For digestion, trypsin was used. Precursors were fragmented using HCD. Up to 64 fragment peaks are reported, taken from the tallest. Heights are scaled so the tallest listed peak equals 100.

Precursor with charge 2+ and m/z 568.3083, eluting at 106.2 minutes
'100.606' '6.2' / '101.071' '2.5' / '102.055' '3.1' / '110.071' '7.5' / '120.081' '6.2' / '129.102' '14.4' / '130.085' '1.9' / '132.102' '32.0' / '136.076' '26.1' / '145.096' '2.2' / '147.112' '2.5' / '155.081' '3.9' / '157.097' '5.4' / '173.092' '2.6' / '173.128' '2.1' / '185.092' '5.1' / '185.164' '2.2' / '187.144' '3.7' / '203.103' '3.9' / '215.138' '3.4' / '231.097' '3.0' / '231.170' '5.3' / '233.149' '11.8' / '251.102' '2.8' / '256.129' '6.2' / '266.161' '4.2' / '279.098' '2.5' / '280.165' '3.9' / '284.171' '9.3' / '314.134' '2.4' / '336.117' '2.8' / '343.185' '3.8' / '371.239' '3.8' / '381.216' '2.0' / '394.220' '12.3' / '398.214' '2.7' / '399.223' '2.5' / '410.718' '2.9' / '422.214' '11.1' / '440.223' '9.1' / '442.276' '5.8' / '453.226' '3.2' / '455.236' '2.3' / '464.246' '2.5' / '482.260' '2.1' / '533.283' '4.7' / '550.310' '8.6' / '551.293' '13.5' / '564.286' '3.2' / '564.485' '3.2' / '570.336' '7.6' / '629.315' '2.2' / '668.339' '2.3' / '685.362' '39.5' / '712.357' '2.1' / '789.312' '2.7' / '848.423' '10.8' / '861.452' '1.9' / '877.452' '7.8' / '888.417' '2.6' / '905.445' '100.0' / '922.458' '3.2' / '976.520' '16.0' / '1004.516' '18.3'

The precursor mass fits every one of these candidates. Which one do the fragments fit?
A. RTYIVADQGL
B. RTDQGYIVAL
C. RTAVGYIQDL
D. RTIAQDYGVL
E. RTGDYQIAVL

Answer: D
Matches (b and y ions) = 2 for A, 2 for B, 3 for C, 11 for D and 5 for E.

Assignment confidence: 0.99
Fragment annotation: 905.445: b8, 685.362: b6, 132.102: y1, 136.076: Imm-Y, 1004.516: b9, 976.520: a9, 129.102: internal GV-CO, 848.423: b7, 877.452: a8, 570.336: b5, 442.276: b4, 157.097: internal GV, 231.170: y2, 343.185: b6++, 371.239: b3, 187.144: internal TI-CO, 215.138: internal TI, 453.226: b8++, 336.117: internal DYG, 251.102: internal DY-CO, 888.417: b8-NH3, 279.098: internal DY, 101.071: Imm-Q, 668.339: b6-NH3